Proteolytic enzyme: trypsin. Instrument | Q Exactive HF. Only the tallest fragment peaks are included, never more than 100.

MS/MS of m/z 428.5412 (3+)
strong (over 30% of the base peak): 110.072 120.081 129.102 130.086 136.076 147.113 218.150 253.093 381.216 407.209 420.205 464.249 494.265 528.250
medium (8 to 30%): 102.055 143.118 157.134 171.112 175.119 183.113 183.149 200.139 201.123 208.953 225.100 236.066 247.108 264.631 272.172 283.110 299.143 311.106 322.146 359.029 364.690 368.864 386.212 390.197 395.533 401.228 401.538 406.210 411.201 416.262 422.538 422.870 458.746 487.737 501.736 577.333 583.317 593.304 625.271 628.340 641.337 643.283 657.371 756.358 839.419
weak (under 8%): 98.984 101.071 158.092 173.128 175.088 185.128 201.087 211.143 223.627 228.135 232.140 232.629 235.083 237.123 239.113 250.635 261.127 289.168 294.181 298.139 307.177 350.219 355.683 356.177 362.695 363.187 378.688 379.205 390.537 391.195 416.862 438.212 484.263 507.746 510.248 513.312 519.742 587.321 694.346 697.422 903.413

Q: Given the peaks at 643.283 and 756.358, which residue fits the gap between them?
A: The residue matching the gap of 113.075 is leucine or isoleucine (L/I), residue mass 113.084.

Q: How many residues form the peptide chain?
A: 10 amino acid residues.

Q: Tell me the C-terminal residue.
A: The residue is lysine (K).

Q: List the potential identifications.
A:
1. DHKFDLM[Oxidation]YAK (prob. 0.99)

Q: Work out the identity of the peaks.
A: 110.072 is Imm-H; 120.081 is Imm-F; 129.102 is y(1)-H2O; 130.086 is y(1)-NH3; 136.076 is Imm-Y; 147.113 is y(1); 200.139 is y(2)-H2O; 201.123 is y(2)-NH3; 218.150 is y(2); 225.100 is a(2); 235.083 is b(2)-H2O; 253.093 is b(2); 264.631 is b(4)++; 322.146 is b(5)++; 378.688 is b(6)++; 381.216 is y(3); 390.197 is y(9)+++; 391.195 is int. KFD; 407.209 is parent-CH4SO+++; 422.538 is parent-H2O+++; 422.870 is parent-NH3+++; 464.249 is y(4)-CH4SO; 507.746 is y(8)-NH3++; 510.248 is b(4)-H2O; 528.250 is b(4); 577.333 is y(5)-CH4SO; 625.271 is b(5)-H2O; 641.337 is y(5); 643.283 is b(5); 756.358 is b(6); 903.413 is b(7)